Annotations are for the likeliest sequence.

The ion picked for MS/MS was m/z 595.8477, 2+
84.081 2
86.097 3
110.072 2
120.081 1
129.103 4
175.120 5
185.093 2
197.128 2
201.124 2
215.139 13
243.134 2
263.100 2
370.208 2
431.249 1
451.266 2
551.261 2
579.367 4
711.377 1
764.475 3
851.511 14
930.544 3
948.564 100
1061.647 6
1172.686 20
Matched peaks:
y1 175.120
y3 451.266
y4 579.367
y6 764.475
y7 851.511
y8 948.564
y9 1061.647
b2 243.134
y8-18 930.544
a2 215.139
internal PS 185.093
internal PSGK 370.208
Imm-K-17 84.081
Imm-L/I 86.097
Ranking:
* ELPSGKKYLR, probability 0.99
PTMs: none; Chemical formula: C54H91N15O15; Theoretical neutral mass: 1189.6819 Da; Precursor error: -0.9 ppm; Share of listed intensity explained: 81%; Cleavages seen: 7 of 9; Source protein: Peroxiredoxin-6 (PRDX6, P30041); Protein positions: 210-219; Measured neutral mass: 1189.681 Da; Residues the ladder does not order: G5-K6, Y8-L9

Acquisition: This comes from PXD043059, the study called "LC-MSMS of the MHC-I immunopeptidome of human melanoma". The sample was sourced from Homo sapiens. The peptides were measured without protease digestion. Measured on orbitrap.